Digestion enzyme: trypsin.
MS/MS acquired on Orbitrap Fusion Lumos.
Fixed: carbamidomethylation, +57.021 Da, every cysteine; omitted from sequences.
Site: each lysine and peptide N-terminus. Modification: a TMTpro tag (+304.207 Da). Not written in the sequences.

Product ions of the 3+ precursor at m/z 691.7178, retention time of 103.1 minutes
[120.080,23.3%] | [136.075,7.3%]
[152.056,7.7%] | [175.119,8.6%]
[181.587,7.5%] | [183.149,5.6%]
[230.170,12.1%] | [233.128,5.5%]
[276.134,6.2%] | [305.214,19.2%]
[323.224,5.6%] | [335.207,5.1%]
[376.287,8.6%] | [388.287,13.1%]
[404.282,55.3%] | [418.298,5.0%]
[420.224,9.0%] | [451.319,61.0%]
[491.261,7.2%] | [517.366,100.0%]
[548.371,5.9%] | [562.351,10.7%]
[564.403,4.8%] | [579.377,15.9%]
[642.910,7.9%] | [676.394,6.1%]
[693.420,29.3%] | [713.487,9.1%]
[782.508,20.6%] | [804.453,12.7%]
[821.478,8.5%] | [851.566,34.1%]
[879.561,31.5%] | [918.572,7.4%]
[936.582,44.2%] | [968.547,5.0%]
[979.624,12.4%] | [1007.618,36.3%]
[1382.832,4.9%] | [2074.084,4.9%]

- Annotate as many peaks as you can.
  517.366 = b2, 451.319 = y1, 404.282 = b1, 936.582 = b7-H3PO4, 1007.618 = b8-H3PO4, 879.561 = b6-H3PO4, 693.420 = y3, 120.080 = immonium F, 782.508 = b5-H3PO4, 305.214 = intact tag, 579.377 = y2, 804.453 = y4-NH3, 562.351 = y2-NH3, 713.487 = b4, 376.287 = a1, 821.478 = y4, 276.134 = FQ internal, 676.394 = y3-NH3, 968.547 = y5

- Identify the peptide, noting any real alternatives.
  VLPVS[Phospho]PGAFQNQK
Confidence: 0.99
Runners-up: none in contention

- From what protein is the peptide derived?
  Zinc finger protein 719 (Zfp719, Q8BIV1), residues 144 to 156.

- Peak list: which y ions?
  y1, y2, y3, y4 and y5.

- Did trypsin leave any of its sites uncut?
  Zero missed sites.